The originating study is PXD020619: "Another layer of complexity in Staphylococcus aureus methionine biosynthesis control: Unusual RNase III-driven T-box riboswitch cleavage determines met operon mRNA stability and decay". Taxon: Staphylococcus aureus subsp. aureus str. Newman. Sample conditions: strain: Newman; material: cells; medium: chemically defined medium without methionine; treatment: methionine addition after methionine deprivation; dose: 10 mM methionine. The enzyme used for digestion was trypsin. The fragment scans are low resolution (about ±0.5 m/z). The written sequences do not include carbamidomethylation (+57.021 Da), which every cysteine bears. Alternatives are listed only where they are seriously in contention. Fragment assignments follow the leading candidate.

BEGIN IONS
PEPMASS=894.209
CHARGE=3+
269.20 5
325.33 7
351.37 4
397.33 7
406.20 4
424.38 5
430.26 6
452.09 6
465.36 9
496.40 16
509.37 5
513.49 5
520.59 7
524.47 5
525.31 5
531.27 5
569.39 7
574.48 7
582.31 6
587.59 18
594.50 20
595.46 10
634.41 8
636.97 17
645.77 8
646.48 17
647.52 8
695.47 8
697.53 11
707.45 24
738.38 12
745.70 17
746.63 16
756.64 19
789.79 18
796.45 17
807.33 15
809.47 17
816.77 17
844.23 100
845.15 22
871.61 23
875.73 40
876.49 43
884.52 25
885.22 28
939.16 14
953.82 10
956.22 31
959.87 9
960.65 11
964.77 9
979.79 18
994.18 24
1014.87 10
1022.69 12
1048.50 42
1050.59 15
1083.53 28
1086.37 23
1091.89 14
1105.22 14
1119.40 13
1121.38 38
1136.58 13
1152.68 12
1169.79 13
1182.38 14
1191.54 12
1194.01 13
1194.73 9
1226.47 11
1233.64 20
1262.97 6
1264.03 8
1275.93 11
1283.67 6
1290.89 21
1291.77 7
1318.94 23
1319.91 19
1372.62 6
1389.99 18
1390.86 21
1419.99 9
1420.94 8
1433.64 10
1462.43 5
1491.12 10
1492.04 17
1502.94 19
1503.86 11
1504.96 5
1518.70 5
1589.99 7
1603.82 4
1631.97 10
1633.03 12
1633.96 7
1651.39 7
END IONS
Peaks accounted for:
269.20 y2
645.77 y12++
1233.64 y23++
1283.67 y24++
1264.03 b24++
1048.50 b10-H2O
Potential peptides:
1) DVGQTLLILIILVAIIFYSGIGVNK[+8.0142] [long shot]
Measured neutral mass: 2679.605 Da